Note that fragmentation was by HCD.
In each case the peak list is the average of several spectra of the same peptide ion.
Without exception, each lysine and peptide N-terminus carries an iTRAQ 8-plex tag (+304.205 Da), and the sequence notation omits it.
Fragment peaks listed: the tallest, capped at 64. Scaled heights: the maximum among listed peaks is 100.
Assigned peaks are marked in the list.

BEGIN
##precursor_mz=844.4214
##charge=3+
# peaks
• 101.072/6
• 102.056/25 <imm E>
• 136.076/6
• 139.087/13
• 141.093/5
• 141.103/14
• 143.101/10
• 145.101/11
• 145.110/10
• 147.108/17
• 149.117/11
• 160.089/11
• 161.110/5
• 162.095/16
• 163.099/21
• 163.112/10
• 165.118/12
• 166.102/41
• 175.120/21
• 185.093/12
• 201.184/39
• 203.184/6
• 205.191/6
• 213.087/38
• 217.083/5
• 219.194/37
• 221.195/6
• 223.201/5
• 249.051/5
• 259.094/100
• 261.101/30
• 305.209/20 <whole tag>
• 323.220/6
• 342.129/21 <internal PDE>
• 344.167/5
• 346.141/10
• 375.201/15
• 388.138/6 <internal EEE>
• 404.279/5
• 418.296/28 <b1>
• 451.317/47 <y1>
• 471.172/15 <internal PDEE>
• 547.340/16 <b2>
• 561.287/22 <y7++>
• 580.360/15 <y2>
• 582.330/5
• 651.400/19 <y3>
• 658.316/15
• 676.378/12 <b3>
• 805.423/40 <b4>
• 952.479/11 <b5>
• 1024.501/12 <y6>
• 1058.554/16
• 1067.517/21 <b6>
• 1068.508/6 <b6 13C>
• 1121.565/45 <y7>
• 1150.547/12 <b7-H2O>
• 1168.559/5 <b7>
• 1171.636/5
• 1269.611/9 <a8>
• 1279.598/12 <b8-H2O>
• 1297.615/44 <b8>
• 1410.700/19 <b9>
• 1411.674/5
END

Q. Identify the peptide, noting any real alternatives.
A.
* LEEEFDTEIPDEEAEK [almost certain]

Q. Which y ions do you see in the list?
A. y1, y2, y3, y6 and y7.

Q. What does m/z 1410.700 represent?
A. The ion b9 accounts for m/z 1410.700: the first 9 residues (LEEEFDTEI), charge 1+.

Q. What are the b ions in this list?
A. b1, b2, b3, b4, b5, b6, b7, b8 and b9.